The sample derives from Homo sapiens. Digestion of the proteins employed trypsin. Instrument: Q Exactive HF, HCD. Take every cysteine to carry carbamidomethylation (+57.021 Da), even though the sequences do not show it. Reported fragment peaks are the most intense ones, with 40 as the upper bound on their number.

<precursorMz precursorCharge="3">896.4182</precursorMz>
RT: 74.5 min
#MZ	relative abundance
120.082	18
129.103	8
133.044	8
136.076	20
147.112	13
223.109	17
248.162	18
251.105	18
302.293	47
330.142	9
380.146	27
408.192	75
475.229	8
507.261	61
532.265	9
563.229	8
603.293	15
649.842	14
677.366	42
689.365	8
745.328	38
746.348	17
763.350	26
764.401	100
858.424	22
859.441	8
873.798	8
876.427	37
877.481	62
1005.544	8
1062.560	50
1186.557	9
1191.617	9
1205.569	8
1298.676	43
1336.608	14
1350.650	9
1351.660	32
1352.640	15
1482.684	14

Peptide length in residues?
Length: 24 residues.

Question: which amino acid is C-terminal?
Lysine (K).

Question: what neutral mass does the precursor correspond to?
Evaluating 3 × (m/z − 1.00728) gives 2686.233 Da.

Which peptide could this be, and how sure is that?
1. TGPCFTVISNQMCQ(deam)GQLSGIVCTK (prob. 98%)

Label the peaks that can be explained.
y7+ 764.401, y3+ 408.192, y8+ 877.481, y4+ 507.261, y10+ 1062.560, y6+ 677.366, b7-H2O+ 745.328, b8+ 876.427, y12+ 1351.660, b7+ 763.350, b8-H2O+ 858.424, y2+ 248.162, F immonium 120.082, y13+ 1482.684, b12+ 1336.608, y1+ 147.112, int SNQ 330.142, y11+ 1191.617, y9+ 1005.544, b11+ 1205.569, y1-H2O+ 129.103, C(cam) immonium 133.044, b5+ 563.229

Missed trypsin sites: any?
Count: 0.

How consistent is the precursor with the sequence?
Expected m/z 896.4147; deviation +3.9 ppm.